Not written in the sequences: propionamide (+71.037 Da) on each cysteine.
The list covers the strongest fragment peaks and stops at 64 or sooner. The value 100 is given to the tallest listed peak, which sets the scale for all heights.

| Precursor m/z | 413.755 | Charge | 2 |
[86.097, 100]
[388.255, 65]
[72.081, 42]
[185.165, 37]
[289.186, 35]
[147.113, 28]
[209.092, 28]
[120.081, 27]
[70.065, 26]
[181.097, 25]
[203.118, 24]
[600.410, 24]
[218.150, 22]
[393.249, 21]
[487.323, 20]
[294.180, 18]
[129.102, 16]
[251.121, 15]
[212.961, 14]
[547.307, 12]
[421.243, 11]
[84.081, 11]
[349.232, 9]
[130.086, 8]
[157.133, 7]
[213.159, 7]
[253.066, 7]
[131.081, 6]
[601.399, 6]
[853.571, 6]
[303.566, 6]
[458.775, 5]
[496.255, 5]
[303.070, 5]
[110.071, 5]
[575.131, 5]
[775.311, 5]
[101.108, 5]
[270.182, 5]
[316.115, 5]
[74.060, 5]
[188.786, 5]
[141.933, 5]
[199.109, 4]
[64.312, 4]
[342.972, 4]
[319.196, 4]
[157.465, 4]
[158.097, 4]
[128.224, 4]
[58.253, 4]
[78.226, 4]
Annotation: 147.113: y1 +K, 218.150: y2 +A, 289.186: y3 +A, 388.255: y4 +V, 487.323: y5 +V, 600.410: y6 +L, 349.232: y7++ +P, 129.102: y1-H2O, 130.086: y1-NH3, 209.092: b2-H2O, 421.243: b4-H2O, 199.109: a2, 185.165: int LV-CO, 213.159: int LV, 270.182: int VVA, 70.065: Imm-P, 72.081: Imm-V, 84.081: Imm-K-NH3, 86.097: Imm-L/I, 101.108: Imm-K
Interpretation: EPLVVAAK
Confidence: confident, 99%
Modified residues: none | Theoretical neutral mass: 825.4960 Da | Intensity explained: 64% | Precursor neutral mass: 825.495 Da

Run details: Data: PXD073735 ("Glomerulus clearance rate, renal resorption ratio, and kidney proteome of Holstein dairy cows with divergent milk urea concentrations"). The sample originates from Bos taurus. Recorded for this sample: strain: German Holstein; material: kidney cortex and medulla; medium: total mixed ration, 15% crude protein. The proteins had been digested by trypsin. For these measurements the instrument was Q Exactive HF.